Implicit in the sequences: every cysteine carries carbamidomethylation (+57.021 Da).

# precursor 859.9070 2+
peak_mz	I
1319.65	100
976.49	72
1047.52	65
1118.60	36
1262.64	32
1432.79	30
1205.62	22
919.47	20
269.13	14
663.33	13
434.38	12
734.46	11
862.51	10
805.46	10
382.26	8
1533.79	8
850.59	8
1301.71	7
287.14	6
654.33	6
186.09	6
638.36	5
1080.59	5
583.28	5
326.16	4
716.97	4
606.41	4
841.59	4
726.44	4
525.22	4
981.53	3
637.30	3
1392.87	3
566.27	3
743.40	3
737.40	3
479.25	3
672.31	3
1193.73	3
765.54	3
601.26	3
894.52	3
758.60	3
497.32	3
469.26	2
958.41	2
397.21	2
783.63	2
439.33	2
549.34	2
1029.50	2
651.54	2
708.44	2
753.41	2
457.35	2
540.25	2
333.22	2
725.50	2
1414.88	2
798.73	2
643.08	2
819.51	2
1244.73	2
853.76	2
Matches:
* NATLGGSAAGGGAAGGDTASR	99%
Calculated mass: 1717.7980 Da
Explained intensity: 86%
Backbone bonds with an ion: 17 of 20
Precursor neutral mass: 1717.799 Da
Residues whose order the peaks leave open: N1-A2, A19-R21
Matched peaks: b2 at 186.09; b3-H2O at 269.13; b3 at 287.14; y3 at 333.22; b4-H2O at 382.26; y4 at 434.38; b5-H2O at 439.33; b5 at 457.35; b6-NH3 at 497.32; y5 at 549.34; b7-H2O at 583.28; b7 at 601.26; y6 at 606.41; b8-H2O at 654.33; y7 at 663.33; b8 at 672.31; y18²⁺ at 716.97; b9-H2O at 725.50; b9-NH3 at 726.44; y8 at 734.46; b9 at 743.40; y9 at 805.46; y10 at 862.51; y11 at 919.47; y12-H2O at 958.41; y12 at 976.49; y13-H2O at 1029.50; y13 at 1047.52; y14 at 1118.60; y15 at 1205.62; y16-H2O at 1244.73; y16 at 1262.64; y17-H2O at 1301.71; y17 at 1319.65; y18-H2O at 1414.88; y18 at 1432.79; y19 at 1533.79

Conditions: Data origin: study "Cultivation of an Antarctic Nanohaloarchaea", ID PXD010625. Sample details: run type: fraction series; organism: Candidatus Nanohaloarchaeum antarcticus with Halorubrum lacusprofundi (enrichment co-culture); material: cells (whole cell protein extract); extract: SDS-PAGE gel slice, in-gel trypsin digest; fraction: gel slice 52-95 kDa. The proteins underwent trypsin digestion. Instrument used: Orbitrap Fusion Lumos. Fragment m/z values are accurate only to about 0.5.